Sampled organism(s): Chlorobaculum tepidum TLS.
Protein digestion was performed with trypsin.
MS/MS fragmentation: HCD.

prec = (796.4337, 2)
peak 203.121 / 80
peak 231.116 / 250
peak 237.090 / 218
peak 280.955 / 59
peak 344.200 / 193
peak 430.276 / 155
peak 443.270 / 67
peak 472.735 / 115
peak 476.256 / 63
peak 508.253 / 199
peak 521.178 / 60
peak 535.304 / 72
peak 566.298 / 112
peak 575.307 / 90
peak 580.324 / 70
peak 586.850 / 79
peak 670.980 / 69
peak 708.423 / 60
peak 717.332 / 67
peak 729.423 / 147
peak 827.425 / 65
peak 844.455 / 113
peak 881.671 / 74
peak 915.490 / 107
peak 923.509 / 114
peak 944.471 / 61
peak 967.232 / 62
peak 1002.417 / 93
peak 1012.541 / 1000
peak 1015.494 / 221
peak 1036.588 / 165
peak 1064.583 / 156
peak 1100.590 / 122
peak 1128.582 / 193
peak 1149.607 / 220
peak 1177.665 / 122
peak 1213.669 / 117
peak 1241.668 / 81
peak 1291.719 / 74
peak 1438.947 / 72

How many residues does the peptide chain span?
15 residues.

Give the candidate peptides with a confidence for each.
1) MVLVHPADIADIAAR (prob. 99%)

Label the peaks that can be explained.
203.12,a2
231.12,b2
344.20,b3
430.28,y4
443.27,b4
566.30,y11-H2O^2
575.31,y11^2
580.32,b5
729.42,y7
827.43,y8-NH3
844.46,y8
915.49,y9
1012.54,y10
1149.61,y11
Another precursor seems to contribute: AM[Oxidation]RPSGTLNAIINAM[Oxidation] (2+, m/z 796.40): y2 237.09, b7 717.33, b10 1015.49, b11 1128.58, b12 1241.67